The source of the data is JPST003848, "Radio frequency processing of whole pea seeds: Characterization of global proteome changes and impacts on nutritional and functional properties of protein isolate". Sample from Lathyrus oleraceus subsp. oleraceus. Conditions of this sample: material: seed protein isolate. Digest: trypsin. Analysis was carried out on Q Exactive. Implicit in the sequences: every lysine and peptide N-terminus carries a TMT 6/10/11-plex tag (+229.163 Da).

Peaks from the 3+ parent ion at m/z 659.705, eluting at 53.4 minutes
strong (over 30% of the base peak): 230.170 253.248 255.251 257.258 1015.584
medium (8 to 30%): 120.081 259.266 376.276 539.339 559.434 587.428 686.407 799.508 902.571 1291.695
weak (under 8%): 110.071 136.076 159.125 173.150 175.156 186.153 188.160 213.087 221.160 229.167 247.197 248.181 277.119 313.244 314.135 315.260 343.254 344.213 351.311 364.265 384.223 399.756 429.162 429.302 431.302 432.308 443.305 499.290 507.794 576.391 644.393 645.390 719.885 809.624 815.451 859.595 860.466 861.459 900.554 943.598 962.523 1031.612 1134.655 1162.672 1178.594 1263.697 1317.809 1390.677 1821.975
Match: KPDTDFEFYK (99%)
Modifications: only the fixed ones
Theoretical neutral mass: 1976.0864 Da
Observed mass: 1976.093 Da
Interpreted peaks:
1015.584 b5+
230.170 whole tag
799.508 b3+
376.276 y1+
1291.695 b7+
559.434 a1+
587.428 b1+
539.339 y2+
686.407 y3+
120.081 imm F
1390.677 y9+
962.523 y5+
1263.697 a7+
815.451 y4+
136.076 imm Y
429.162 int. PDTD
719.885 b8++
900.554 b4+
1178.594 y7+
314.135 int. PDT
499.290 b5-H2O++